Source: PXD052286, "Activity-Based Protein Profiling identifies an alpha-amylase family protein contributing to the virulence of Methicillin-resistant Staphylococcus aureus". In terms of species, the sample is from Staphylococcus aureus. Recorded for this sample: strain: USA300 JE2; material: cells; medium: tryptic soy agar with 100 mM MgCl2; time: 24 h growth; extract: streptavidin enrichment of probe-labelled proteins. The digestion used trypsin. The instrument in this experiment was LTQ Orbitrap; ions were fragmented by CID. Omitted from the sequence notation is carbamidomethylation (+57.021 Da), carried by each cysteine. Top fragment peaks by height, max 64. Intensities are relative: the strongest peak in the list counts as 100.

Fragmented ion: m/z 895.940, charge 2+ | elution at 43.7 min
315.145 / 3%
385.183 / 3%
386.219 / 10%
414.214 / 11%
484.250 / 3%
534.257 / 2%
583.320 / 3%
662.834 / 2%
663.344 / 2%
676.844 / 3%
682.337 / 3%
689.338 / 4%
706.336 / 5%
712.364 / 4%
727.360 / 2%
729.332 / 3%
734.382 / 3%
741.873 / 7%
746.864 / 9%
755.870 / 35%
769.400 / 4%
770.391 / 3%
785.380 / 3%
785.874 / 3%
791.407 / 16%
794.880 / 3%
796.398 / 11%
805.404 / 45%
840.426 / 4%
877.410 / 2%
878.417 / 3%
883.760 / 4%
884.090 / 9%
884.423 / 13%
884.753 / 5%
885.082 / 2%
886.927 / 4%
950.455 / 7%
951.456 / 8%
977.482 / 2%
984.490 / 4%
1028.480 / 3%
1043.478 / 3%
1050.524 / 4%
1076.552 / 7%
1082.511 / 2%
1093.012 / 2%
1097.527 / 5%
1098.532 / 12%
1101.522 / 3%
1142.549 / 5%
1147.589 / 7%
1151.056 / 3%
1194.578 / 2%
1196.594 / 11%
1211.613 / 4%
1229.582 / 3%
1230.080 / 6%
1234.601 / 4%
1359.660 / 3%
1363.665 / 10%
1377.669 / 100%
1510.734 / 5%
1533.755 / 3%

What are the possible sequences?
WAGVPTEVHVASEFVY, firm, 99%

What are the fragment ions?
b3 (315.145), a4 (386.219), b4 (414.214), int(PTEVHV) (663.344), b13²⁺ (682.337), y12²⁺ (689.338), b14-H2O²⁺ (746.864), b14²⁺ (755.870), b15²⁺ (805.404), b8 (840.426), y8 (951.456), b9 (977.482), y9 (1050.524), b10 (1076.552), b11 (1147.589), y12-H2O (1359.660), b13 (1363.665), y12 (1377.669), b14 (1510.734), y14 (1533.755)

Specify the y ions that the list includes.
y8, y9, y12 and y14.